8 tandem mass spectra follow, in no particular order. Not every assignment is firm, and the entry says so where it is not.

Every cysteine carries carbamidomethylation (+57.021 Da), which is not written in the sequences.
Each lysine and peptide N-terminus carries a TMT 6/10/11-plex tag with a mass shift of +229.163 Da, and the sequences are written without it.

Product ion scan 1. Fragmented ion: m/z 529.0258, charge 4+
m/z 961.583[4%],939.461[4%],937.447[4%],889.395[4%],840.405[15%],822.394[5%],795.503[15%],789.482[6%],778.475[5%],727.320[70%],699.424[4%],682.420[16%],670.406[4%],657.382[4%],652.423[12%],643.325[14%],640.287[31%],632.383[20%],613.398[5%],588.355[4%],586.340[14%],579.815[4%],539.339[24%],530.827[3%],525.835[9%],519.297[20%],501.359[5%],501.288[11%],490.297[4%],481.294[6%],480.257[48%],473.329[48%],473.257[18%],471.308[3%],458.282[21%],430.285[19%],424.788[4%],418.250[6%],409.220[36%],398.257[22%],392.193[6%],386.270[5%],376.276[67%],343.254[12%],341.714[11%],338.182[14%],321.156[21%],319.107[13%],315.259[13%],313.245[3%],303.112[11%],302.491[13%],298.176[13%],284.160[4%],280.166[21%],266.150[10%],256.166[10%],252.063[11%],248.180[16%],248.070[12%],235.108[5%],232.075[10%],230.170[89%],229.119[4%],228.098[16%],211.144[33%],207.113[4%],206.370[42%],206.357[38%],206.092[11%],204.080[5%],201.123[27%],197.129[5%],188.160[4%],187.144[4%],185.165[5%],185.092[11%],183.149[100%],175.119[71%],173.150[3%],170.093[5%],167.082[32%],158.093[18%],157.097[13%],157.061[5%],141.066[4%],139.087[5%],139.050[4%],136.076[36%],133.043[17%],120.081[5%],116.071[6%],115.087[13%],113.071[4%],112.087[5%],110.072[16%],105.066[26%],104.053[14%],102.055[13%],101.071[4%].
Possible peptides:
1) RVQS[Phospho]LPSVPLSCAAYR (prob. 0.99)
Elemental formula: C86[13C]4H151N25[15N]O28PS
Mass error: -0.6 ppm
Backbone bonds with an ion: 9 of 15
Stretches of unproven order: V2-Q3, S4-P9
Assignments:
101.071  Q immonium
112.087  R-NH3 immonium
133.043  C(cam) immonium
136.076  Y immonium
158.093  y1-NH3
175.119  y1
230.170  tag ion
266.150  int(PSV-H2O)
280.166  int(LPS-H2O)
284.160  int(PSV)
298.176  int(LPS)
303.112  int(CAA)
319.107  int(SCA)
321.156  y2-NH3
338.182  y2
341.714  b4-H3PO4++
386.270  b1
392.193  y3-NH3
398.257  b5-H3PO4++
409.220  y3
480.257  y4
490.297  b7-H3PO4++
579.815  b8-H2O++
588.355  b9-H3PO4++
613.398  b3
640.287  y5
682.420  b4-H3PO4
727.320  y6
795.503  b5-H3PO4
822.394  y7-H2O
840.405  y7

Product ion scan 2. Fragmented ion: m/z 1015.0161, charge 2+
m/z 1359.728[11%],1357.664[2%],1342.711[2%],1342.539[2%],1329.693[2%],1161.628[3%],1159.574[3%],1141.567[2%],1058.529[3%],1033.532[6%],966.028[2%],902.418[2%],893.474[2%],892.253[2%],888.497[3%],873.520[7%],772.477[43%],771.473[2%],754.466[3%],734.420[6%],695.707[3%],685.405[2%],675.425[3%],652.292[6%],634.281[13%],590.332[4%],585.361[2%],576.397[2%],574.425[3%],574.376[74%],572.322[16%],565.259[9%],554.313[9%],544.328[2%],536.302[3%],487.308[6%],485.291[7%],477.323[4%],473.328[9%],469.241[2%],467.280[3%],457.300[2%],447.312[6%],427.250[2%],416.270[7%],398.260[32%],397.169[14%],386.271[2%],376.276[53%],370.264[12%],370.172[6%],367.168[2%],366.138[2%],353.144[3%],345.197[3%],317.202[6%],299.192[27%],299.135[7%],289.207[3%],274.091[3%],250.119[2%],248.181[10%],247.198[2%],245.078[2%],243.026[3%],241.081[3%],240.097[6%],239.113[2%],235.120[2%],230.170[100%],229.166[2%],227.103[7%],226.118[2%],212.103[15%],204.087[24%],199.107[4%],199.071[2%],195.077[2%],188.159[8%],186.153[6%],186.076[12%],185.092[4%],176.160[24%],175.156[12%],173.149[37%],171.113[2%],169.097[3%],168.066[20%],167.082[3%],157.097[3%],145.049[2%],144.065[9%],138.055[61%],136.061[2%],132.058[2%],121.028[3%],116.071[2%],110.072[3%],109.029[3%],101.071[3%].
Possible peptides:
1) S[Phospho]VSSPTSSNTPTPTK (prob. 0.75)
2) SVSS[Phospho]PTSSNTPTPTK (prob. 0.15)
3) SVS[Phospho]SPTSSNTPTPTK (prob. 0.10)
Assignments (best match):
230.170  tag ion
376.276  y1
397.169  b1
398.260  b2-H3PO4
477.323  y2
485.291  b3-H3PO4
565.259  b3-H2O
572.322  b4-H3PO4
574.376  y3
652.292  b4-H2O
675.425  y4
754.466  y5-H2O
772.477  y5
873.520  y6
966.028  precursor-H3PO4++
1058.529  b9-H3PO4
1159.574  b10-H3PO4
1161.628  y9
1342.711  y11-NH3
1359.728  y11

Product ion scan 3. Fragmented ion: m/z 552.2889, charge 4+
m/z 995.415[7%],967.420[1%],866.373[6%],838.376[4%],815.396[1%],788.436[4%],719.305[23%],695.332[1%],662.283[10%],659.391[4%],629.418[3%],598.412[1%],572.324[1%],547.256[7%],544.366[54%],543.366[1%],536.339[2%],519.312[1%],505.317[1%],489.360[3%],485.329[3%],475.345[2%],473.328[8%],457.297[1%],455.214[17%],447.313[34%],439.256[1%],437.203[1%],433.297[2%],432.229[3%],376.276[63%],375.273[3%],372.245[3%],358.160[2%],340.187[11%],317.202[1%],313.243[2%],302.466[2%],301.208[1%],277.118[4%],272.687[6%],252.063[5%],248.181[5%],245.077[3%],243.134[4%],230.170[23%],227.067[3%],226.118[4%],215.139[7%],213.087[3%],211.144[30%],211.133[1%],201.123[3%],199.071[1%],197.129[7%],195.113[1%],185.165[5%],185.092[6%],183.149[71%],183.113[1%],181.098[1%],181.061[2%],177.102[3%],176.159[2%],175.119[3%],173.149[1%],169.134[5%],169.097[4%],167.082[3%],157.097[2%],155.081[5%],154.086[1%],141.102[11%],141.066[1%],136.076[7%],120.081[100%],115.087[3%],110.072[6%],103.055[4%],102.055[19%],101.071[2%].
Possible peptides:
1) SDDDGFEIVPIEDPAK via the M+1 peak (prob. 0.99)
Elemental formula: C92[13C]8H155N19[15N]2O34
Backbone bonds with an ion: 12 of 15
Stretches of unproven order: I8-I11
Assignments:
102.055  E immonium
120.081  F immonium
141.102  int(PA-CO)
169.097  int(PA)
169.134  int(VP-CO)
183.149  int(PI-CO)
185.092  int(DP-CO)
197.129  int(VP)
211.144  int(PI)
213.087  int(DP)
215.139  int(EI-CO)
227.067  int(ED-H2O)
230.170  tag ion
243.134  int(EI)
245.077  int(ED)
272.687  y3++
277.118  int(FE)
317.202  b1
340.187  int(PIE)
358.160  int(IED)
376.276  y1
432.229  b2
439.256  int(EIVP)
447.313  y2
455.214  int(PIED)
544.366  y3
547.256  b3
659.391  y4
662.283  b4
719.305  b5
788.436  y5
838.376  a6
866.373  b6
967.420  a7
995.415  b7

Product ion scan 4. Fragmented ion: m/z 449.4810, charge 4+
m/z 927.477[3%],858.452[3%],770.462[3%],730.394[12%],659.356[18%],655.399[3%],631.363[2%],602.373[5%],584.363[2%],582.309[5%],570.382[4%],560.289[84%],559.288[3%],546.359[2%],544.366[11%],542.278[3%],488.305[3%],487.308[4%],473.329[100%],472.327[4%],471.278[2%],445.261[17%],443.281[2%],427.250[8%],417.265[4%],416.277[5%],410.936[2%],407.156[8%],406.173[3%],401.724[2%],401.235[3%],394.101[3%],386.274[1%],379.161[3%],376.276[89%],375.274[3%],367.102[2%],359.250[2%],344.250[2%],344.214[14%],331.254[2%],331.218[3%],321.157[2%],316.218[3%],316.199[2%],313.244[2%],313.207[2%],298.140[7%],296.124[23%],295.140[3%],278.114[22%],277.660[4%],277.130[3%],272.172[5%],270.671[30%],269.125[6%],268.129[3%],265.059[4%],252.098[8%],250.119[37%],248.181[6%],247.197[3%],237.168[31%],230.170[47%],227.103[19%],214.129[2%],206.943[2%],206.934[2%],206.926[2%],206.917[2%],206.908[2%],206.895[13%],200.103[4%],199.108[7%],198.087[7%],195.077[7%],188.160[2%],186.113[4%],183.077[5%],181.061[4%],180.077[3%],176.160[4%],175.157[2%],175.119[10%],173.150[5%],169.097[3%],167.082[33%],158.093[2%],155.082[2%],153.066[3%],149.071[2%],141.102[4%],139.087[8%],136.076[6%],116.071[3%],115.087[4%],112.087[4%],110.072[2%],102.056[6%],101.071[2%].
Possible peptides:
1) NTDVAQS[Phospho]PEAPK (prob. 0.99)
Elemental formula: C68[13C]8H126N17[15N]2O28P
Mass error: -1.0 ppm
Backbone bonds with an ion: 10 of 11
Stretches of unproven order: P8-E9
Assignments:
101.071  Q immonium
102.056  E immonium
141.102  int(AP-CO)
169.097  int(AP)
199.108  int(PE-CO)
200.103  int(AQ)
227.103  int(PE)
230.170  tag ion
237.168  y2++
265.059  int(S[Phospho]P)
298.140  int(PEA)
316.218  a1
344.214  b1
359.250  y1-NH3
367.102  int(AQS[Phospho])
376.276  y1
394.101  int(S[Phospho]PE)
417.265  a2
427.250  b2-H2O
445.261  b2
473.329  y2
542.278  b3-H2O
544.366  y3
560.289  b3
631.363  a4
655.399  y4-H2O
659.356  b4
730.394  b5
770.462  y5
858.452  b6
927.477  b7-H3PO4

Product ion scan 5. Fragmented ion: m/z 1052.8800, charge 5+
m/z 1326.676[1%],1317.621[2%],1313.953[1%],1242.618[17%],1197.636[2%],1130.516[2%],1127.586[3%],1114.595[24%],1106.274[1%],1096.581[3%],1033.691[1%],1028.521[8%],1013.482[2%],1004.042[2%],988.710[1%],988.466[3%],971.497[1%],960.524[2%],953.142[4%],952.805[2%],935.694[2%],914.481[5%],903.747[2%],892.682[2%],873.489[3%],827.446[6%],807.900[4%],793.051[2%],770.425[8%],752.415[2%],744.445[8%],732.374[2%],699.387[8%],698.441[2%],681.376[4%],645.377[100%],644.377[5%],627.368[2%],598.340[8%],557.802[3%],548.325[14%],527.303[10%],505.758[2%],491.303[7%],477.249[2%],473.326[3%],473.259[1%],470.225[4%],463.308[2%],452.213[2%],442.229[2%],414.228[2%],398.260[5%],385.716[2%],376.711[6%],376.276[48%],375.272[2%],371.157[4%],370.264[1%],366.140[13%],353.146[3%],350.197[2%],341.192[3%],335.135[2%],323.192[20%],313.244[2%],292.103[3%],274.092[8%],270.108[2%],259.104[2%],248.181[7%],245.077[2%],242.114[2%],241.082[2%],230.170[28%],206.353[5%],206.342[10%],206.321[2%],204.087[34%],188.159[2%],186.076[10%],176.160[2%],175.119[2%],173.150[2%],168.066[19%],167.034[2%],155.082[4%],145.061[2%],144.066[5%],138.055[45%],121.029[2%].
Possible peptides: none found

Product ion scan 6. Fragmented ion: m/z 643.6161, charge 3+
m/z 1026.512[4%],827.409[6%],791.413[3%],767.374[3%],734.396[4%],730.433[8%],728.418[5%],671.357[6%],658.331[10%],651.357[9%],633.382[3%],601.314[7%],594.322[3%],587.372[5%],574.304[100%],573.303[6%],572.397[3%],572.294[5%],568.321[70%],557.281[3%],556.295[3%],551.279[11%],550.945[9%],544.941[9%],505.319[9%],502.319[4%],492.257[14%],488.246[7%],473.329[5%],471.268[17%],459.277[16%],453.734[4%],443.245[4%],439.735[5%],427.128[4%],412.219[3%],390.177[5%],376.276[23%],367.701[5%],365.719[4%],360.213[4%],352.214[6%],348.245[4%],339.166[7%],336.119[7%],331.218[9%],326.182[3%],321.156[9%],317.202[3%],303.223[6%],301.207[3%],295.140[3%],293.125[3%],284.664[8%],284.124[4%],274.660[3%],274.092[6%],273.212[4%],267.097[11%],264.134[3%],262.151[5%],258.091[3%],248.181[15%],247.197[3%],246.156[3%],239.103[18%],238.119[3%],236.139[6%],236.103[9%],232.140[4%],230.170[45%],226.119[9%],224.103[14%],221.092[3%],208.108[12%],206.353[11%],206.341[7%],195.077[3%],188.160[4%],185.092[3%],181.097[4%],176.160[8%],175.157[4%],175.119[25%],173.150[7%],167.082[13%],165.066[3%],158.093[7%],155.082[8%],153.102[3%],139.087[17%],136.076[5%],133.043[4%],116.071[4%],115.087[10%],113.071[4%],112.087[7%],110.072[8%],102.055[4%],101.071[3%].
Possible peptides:
1) TQDPSS[Phospho]PGTT[Phospho]PPQAR (prob. 0.75)
2) TQDPS[Phospho]SPGTT[Phospho]PPQAR (prob. 0.15)
Assignments (best match):
101.071  Q immonium
112.087  R-NH3 immonium
158.093  y1-NH3
175.119  y1
230.170  tag ion
236.139  y4++
246.156  y2
284.664  y5++
303.223  a1
326.182  y6-H3PO4++
331.218  b1
459.277  b2
471.268  y4
556.295  b3-H2O
557.281  b3-NH3
568.321  y5
574.304  b3
651.357  y6-H3PO4
671.357  b4
827.409  b6-H3PO4

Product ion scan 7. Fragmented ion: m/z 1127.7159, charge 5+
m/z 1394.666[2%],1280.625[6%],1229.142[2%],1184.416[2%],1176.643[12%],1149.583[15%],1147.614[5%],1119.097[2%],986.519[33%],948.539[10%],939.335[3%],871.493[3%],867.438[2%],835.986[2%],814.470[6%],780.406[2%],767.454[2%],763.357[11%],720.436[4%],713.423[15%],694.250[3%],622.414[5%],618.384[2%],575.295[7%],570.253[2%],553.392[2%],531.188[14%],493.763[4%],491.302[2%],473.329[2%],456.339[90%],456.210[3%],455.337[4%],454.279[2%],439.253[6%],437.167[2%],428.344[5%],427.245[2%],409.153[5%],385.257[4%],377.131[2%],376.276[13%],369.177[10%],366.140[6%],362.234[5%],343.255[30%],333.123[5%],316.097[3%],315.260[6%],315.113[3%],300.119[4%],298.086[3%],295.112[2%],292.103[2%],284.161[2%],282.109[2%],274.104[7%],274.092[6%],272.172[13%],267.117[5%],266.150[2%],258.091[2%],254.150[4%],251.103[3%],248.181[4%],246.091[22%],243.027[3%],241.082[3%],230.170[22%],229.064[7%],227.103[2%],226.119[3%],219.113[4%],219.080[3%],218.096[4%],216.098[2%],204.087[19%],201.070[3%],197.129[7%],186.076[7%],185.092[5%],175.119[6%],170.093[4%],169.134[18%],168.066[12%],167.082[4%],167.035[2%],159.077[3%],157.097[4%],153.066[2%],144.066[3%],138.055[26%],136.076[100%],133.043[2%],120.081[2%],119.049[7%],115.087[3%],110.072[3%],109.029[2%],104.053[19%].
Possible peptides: no confident match

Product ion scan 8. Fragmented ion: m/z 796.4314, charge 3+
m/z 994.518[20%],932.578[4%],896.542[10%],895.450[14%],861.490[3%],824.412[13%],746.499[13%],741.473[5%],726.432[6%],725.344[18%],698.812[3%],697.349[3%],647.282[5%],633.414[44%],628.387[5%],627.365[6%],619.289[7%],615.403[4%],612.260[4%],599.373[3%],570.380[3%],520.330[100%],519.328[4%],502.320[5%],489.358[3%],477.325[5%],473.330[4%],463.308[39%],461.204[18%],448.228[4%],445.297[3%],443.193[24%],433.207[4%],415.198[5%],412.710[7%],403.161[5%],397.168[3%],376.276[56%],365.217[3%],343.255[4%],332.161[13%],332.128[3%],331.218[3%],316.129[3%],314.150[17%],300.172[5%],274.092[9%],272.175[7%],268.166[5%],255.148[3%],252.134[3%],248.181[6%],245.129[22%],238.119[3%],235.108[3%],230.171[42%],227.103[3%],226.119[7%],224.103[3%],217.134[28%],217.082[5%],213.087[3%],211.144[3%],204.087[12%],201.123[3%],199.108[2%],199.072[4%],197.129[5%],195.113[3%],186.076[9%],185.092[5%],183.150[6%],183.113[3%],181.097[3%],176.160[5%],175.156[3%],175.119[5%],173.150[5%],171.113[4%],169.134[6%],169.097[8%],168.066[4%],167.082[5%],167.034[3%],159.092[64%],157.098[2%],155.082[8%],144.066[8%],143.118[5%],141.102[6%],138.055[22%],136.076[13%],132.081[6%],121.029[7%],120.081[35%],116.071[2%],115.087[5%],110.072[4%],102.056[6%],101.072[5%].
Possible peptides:
1) SAS[Phospho]GIVAVPFSEWLLGSK via the M+1 peak (prob. 0.85)
2) S[Phospho]ASGIVAVPFSEWLLGSK via the M+1 peak (prob. 0.10)
Elemental formula: C102[13C]8H175N22[15N]2O32P
Backbone bonds with an ion: 11 of 17
Stretches of unproven order: S1-G4, P9-E12
Assignments (best match):
102.056  E immonium
120.081  F immonium
143.118  int(GI-CO)
159.092  W immonium
169.134  int(VP-CO)
171.113  int(GI)
197.129  int(VP)
199.072  int(SE-H2O)
217.082  int(SE)
217.134  int(PF-CO)
230.171  tag ion
235.108  int(FS)
245.129  int(PF)
268.166  int(AVP)
272.175  int(WL-CO)
300.172  int(WL)
314.150  int(PFS-H2O)
316.129  int(EW)
332.161  int(PFS)
376.276  y1
403.161  int(SEW)
445.297  y2-H2O
461.204  int(PFSE)
463.308  y2
502.320  y3-H2O
520.330  y3
612.260  b4
615.403  y4-H2O
627.365  b5-H3PO4
633.414  y4
647.282  int(PFSEW)
697.349  a5
725.344  b5
726.432  b6-H3PO4
746.499  y5
824.412  b6
895.450  b7
896.542  b8-H3PO4
932.578  y6
994.518  b8

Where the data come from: organism=Homo sapiens. Acquisition was done on Q Exactive.